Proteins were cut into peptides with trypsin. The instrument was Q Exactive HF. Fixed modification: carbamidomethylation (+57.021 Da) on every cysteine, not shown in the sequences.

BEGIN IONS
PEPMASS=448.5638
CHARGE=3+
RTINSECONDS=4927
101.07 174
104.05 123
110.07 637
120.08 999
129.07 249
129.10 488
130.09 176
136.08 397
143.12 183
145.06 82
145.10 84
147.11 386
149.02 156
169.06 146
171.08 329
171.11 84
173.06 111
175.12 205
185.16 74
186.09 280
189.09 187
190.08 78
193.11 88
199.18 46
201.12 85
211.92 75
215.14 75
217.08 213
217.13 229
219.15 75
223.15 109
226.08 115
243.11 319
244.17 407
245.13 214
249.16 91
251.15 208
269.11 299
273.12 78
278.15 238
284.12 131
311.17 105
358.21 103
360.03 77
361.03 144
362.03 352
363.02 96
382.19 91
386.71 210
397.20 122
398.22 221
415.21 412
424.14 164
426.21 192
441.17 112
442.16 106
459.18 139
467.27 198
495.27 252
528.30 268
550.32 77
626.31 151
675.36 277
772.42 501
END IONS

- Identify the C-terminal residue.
  Lysine, written K.

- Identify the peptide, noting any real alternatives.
  - TDGQGLPFLHMK: firm

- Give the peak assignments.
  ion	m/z
imm. F	120.08
imm. H	110.07
y(6)	772.42
y(1)-18	129.10
y(3)	415.21
y(1)	147.11
GQG internal	243.11
y(5)	675.36
y(4)	528.30
PFLH internal	495.27
y(2)	278.15
FLH internal	398.22
b(2)	217.08
y(6)^2	386.71
a(2)	189.09
y(1)-17	130.09
imm. Q	101.07
PFLHM internal	626.31
b(5)	459.18
imm. M	104.05
b(5)-18	441.17
b(5)-17	442.16
LPF internal	358.21
LHM internal	382.19

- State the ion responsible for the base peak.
  Identity of m/z 120.08: imm. F - the immonium ion of phenylalanine.

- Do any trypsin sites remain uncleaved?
  Missed sites: 0.